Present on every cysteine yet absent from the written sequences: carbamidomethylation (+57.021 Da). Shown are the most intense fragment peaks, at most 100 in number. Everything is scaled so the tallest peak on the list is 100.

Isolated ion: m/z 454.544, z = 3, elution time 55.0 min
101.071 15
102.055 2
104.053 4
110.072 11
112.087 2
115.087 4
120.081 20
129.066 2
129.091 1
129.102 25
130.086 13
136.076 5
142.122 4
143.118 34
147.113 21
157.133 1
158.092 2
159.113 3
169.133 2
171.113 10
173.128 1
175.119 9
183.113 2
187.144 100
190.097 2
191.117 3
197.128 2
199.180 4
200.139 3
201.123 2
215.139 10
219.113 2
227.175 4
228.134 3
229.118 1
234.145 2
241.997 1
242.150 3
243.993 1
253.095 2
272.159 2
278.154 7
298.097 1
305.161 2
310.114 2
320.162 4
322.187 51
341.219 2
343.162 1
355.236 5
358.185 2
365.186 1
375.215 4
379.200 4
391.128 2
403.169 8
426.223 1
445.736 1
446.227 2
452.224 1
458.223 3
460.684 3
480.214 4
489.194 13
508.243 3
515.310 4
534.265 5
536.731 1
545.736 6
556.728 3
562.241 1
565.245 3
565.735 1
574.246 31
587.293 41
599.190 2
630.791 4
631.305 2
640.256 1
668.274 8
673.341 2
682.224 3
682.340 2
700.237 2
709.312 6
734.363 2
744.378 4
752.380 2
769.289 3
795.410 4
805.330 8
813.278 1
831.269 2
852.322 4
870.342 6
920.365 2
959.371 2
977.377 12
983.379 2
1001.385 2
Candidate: TLGLGDHCETMK (almost certain, 99%)
Matched intensity: 56%
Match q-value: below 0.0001
Taxon: Mus musculus
Neutral mass: 1360.610 Da
Marked peaks:
187.144	a2
143.118	int(LG-CO)
574.246	y10^2
129.102	y1-H2O
147.113	y1
130.086	y1-NH3
489.194	y8^2
977.377	y8
110.072	H immonium
215.139	b2
171.113	int(LG)
805.330	y6
668.274	y5
403.169	y6^2
278.154	y2
545.736	y9^2
104.053	M immonium
630.791	y11^2
379.200	y3
228.134	int(GLG)
565.245	y10-H2O^2
460.684	y7^2
508.243	y4
920.365	y7
391.128	int(CET)
310.114	int(GDH)
102.055	E immonium
341.219	int(LGLG)
272.159	b3
959.371	y8-H2O
197.128	b2-H2O
253.095	int(DH)
298.097	int(HC)
536.731	y9-H2O^2
343.162	int(GLGD)
565.735	y10-NH3^2

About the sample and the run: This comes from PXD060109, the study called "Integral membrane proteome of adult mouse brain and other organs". Sample: Mus musculus. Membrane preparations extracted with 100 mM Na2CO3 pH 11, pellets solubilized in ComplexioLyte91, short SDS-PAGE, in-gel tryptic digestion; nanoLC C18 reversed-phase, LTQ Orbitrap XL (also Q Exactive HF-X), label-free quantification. Sample conditions: genotype: wild type; material: spleen; extract: integral membrane fraction (carbonate-extracted); time: adult. Cleaved with trypsin.